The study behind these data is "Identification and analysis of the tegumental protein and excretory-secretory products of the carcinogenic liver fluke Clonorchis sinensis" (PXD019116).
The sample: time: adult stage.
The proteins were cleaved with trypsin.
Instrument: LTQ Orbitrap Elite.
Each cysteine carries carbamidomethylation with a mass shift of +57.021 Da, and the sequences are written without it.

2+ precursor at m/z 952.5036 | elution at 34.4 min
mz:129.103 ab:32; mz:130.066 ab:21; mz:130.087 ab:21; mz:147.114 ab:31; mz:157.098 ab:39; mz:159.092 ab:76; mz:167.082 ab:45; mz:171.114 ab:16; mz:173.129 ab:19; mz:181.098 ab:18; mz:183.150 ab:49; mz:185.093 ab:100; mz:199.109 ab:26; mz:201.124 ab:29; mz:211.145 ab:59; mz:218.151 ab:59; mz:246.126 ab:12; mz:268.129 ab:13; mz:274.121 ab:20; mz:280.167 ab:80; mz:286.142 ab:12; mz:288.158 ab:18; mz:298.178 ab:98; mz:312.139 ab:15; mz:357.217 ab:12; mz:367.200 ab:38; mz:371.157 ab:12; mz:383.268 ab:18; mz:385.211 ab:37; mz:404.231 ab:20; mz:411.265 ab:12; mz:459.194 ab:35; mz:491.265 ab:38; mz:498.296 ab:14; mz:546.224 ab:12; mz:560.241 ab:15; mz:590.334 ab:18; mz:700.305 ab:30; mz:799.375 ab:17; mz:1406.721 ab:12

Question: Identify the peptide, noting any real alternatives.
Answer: LPSLSPTMETGTVVSWAK 0.99

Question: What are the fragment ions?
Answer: y1-H2O = 129.103; y1-NH3 = 130.087; y1 = 147.114; int PS-CO = 157.098; imm. W = 159.092; int PS-H2O = 167.082; int PT-CO = 171.114; int PT-H2O = 181.098; a2 = 183.150; int PS = 185.093; int PT = 199.109; y2-NH3 = 201.124; b2 = 211.145; y2 = 218.151; int SW-CO = 246.126; int SPT-H2O = 268.129; int SW = 274.121; b3-H2O = 280.167; int SPT = 286.142; int SLS = 288.158; b3 = 298.178; int GTVV = 357.217; a4 = 383.268; int PSLS = 385.211; y3 = 404.231; b4 = 411.265; int PTME = 459.194; y4 = 491.265; b5 = 498.296; int PTMET = 560.241; y5 = 590.334

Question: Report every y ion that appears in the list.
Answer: y1, y2, y3, y4 and y5.

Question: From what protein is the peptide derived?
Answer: Acetyltransferase component of pyruvate dehydrogenase complex (CSKR_101267, A0A8T1LWS5, Clonorchis sinensis), residues 90 to 107.